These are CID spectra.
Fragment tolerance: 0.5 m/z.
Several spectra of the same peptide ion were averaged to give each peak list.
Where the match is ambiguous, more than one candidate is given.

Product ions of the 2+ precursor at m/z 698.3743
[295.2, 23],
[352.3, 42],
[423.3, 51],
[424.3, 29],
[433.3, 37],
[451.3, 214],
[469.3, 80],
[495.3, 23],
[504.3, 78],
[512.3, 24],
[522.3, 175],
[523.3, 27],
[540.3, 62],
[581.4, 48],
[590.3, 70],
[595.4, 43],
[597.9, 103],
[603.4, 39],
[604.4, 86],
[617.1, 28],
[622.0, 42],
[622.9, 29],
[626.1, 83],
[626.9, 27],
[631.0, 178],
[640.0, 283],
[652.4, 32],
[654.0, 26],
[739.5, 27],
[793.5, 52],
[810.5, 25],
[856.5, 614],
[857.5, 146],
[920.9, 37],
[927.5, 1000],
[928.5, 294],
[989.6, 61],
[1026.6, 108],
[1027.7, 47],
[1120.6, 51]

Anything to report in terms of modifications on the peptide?
No reportable modification.

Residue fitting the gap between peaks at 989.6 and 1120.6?
A gap of 131.0 fits methionine (M), residue mass 131.0.

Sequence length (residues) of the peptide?
The peptide has 15 residues.

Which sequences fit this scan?
GSGPAVAPRPVMSAV
P(correct): 99%

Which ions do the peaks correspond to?
352.3 is b5-H2O, 451.3 is b6-H2O, 469.3 is b6, 512.3 is a7, 522.3 is b7-H2O, 540.3 is b7, 597.9 is y12++, 603.4 is y6, 604.4 is b13++, 631.0 is b14-H2O++, 640.0 is b14++, 793.5 is b9, 856.5 is y8, 857.5 is y8 iso1, 927.5 is y9, 928.5 is y9 iso1, 989.6 is b11, 1026.6 is y10, 1027.7 is y10 iso1, 1120.6 is b12

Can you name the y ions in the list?
y6, y8, y9, y10 and y12.

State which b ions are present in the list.
b6, b7, b9, b11, b12, b13 and b14.

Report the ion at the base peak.
m/z 927.5 = y9; the last 9 residues (APRPVMSAV), charge 1+.